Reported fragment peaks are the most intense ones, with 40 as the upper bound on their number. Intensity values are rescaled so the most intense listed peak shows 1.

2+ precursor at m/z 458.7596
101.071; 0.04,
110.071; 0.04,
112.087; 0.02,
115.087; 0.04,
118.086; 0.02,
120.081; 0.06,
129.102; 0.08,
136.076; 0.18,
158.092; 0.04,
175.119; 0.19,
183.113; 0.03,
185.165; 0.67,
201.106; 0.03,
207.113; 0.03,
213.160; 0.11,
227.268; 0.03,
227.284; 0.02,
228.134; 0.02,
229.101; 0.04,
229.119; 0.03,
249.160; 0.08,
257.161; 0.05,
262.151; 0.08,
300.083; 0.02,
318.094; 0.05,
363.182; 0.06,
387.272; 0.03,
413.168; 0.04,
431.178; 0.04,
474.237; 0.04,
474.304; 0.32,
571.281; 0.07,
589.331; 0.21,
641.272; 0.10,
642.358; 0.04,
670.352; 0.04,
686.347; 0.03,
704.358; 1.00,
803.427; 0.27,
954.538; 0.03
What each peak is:
112.087,immonium R-NH3
158.092,y1-NH3
175.119,y1
185.165,a2
213.160,b2
257.161,y2-NH3
300.083,internal-DDS-H2O
318.094,internal-DDS
387.272,y3
431.178,internal-DDSL
474.304,y4
589.331,y5
686.347,y6-H2O
704.358,y6
803.427,y7
Putative IDs: {"LVDDSLVR": "99%"}
Modifications: none
Monoisotopic mass: 915.5025 Da
Precursor error: +2.3 ppm
Measured neutral mass: 915.505 Da
Order not shown by the fragments: L6-V7

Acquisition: Proteins were cut into peptides with trypsin. Fragmentation was done with HCD.